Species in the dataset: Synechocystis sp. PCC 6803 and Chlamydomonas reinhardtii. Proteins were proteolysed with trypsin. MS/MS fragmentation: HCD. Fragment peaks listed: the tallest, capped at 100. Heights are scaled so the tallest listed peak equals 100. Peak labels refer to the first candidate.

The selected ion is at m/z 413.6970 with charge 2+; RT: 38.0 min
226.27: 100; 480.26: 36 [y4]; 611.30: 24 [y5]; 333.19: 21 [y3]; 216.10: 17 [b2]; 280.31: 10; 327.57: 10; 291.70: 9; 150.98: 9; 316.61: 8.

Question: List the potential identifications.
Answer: TNMFSAR - 99%

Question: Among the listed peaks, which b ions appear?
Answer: b2.

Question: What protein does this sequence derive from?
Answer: DNA-directed RNA polymerase subunit beta'' (rpoC2, Q7PCJ6, Chlamydomonas reinhardtii), residues 1998 to 2004.

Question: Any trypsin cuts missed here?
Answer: The peptide contains none.